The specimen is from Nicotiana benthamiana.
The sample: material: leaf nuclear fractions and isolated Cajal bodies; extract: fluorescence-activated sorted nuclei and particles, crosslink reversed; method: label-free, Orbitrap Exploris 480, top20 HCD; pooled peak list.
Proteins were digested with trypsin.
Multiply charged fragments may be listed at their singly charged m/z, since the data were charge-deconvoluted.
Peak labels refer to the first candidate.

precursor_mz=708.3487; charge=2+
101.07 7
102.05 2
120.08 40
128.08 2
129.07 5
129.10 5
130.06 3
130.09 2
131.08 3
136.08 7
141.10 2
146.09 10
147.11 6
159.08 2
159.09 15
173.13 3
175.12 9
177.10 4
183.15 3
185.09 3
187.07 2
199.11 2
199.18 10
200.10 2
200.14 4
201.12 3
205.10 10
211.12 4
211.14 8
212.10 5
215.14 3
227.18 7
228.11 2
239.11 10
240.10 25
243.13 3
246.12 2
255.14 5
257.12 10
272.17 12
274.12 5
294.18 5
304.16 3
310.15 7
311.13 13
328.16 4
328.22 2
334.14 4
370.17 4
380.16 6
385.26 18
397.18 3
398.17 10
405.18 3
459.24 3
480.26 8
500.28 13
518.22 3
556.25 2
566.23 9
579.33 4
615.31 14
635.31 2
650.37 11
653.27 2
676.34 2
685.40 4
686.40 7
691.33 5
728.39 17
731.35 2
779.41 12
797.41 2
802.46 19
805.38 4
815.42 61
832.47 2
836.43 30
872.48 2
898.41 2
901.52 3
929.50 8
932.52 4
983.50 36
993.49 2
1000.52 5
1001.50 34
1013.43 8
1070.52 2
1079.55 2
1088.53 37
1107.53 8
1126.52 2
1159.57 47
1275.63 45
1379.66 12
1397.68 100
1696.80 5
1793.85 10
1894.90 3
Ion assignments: 175.12 [y1 +R]; 272.17 [y2 +P]; 385.26 [y3 +L]; 500.28 [y4 +D]; 615.31 [y5 +D]; 728.39 [y6 +L]; 815.42 [y7 +S]; 1001.50 [y8 +W]; 1088.53 [y9 +S]; 1159.57 [y10 +A]; 257.12 [b2 +QQ]; 328.16 [b3 +A]; 255.14 [y2-NH3]; 797.41 [y7-H2O]; 983.50 [y8-H2O]; 1070.52 [y9-H2O]; 635.31 [y11-H2O++]; 239.11 [b2-H2O]; 240.10 [b2-NH3]; 310.15 [b3-H2O]; 311.13 [b3-NH3]; 397.18 [b4-H2O]; 398.17 [b4-NH3]; 1013.43 [b9-H2O]; 1126.52 [b10-H2O]; 101.07 [a1]; 131.08 [int. AS-CO]; 159.08 [int. AS]; 173.13 [int. SL-CO]; 183.15 [int. LP-CO]; 200.10 [int. QA]; 201.12 [int. SL]; 211.14 [int. LP]; 246.12 [int. SW-CO]; 274.12 [int. SW]; 159.09 [imm. W]
Proposed peptides:
1) QQASWSLDDLPR [0.99]
PTMs: none; Calculated monoisotopic mass: 1414.6841 Da; Error: -0.9 ppm; Explained intensity: 47%; Backbone bonds with an ion: 10 of 11; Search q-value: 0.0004; Observed mass: 1414.683 Da